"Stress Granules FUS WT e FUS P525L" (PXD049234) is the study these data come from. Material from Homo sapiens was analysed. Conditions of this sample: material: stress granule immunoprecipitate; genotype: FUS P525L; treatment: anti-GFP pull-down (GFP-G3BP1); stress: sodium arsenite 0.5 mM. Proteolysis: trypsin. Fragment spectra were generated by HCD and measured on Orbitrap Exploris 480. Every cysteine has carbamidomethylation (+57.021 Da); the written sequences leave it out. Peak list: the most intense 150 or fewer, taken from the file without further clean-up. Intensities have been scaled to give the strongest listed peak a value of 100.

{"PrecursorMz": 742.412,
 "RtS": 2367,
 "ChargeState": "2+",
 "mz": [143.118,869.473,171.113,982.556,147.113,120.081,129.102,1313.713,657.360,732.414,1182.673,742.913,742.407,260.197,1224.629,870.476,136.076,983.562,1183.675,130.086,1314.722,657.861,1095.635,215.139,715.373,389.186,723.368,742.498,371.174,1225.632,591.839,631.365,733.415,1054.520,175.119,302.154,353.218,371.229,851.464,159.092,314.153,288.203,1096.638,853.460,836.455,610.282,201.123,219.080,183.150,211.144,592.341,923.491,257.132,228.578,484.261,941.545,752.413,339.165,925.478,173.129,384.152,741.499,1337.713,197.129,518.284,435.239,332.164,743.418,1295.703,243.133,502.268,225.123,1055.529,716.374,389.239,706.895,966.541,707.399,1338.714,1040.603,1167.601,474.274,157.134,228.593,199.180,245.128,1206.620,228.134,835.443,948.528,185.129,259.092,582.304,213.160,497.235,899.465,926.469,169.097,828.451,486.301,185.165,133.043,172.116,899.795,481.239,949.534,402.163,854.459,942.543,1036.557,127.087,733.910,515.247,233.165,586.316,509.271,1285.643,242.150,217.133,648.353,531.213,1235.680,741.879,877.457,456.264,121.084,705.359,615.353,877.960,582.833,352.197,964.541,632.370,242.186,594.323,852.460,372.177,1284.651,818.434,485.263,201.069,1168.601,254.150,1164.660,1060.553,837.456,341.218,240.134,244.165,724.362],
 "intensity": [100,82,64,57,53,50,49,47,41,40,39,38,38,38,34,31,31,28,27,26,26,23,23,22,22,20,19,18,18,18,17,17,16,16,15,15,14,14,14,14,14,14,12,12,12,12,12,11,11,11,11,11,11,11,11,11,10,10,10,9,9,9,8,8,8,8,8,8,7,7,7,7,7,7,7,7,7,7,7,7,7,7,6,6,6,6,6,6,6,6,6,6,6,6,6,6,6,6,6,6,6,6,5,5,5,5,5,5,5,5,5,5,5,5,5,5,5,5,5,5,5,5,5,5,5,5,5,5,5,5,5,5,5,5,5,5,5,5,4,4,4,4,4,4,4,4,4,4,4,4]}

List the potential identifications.
- AVMSLLHTLEELK	99%

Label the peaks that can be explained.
[(129.10, "y1-H2O+"), (130.09, "y1-NH3+"), (143.12, "a2+"), (147.11, "y1+"), (171.11, "b2+"), (172.12, "b2+ M+1"), (173.13, "int(SL-CO)"), (197.13, "int(TL-H2O)"), (201.07, "int(MS-H2O)"), (201.12, "int(SL)"), (215.14, "int(TL)"), (219.08, "int(MS)"), (242.19, "y2-H2O+"), (259.09, "int(EE)"), (260.20, "y2+"), (302.15, "b3+"), (314.15, "int(MSL-H2O)"), (332.16, "int(MSL)"), (352.20, "int(LHT)"), (371.17, "b4-H2O+"), (371.23, "y3-H2O+"), (372.18, "int(LEE)"), (389.19, "b4+"), (389.24, "y3+"), (435.24, "y7++"), (474.27, "a5+"), (481.24, "int(HTLE)"), (484.26, "b5-H2O+"), (485.26, "int(LEEL)"), (502.27, "b5+"), (518.28, "y4+"), (582.83, "y10-H2O++"), (591.84, "y10++"), (592.34, "y10++ M+1"), (615.35, "b6+"), (631.37, "y5+"), (632.37, "y5+ M+1"), (648.35, "y11-H2O++"), (657.36, "y11++"), (657.86, "y11++ M+1"), (706.90, "y12++"), (707.40, "y12++ M+1"), (732.41, "y6+"), (733.42, "y6+ M+1"), (752.41, "b7+"), (835.44, "b8-H2O+"), (851.46, "y7-H2O+"), (852.46, "y7-H2O+ M+1"), (853.46, "b8+"), (854.46, "b8+ M+1"), (869.47, "y7+"), (870.48, "y7+ M+1"), (948.53, "b9-H2O+"), (949.53, "b9-H2O+ M+1"), (964.54, "y8-H2O+"), (966.54, "b9+"), (982.56, "y8+"), (983.56, "y8+ M+1"), (1095.64, "y9+"), (1096.64, "y9+ M+1"), (1164.66, "y10-H2O+"), (1182.67, "y10+"), (1183.68, "y10+ M+1"), (1206.62, "b11-H2O+"), (1224.63, "b11+"), (1225.63, "b11+ M+1"), (1295.70, "y11-H2O+"), (1313.71, "y11+"), (1314.72, "y11+ M+1"), (1337.71, "b12+"), (1338.71, "b12+ M+1")]
Probable second peptide in the scan: ELGGLGMLSMGHVLIPQSDLR, 3+, precursor 741.73. Ions: y1+ 175.12, b2+ 243.13, y2+ 288.20, y6+ 715.37, y7+ 828.45, y8+ 941.55, y9+ 1040.60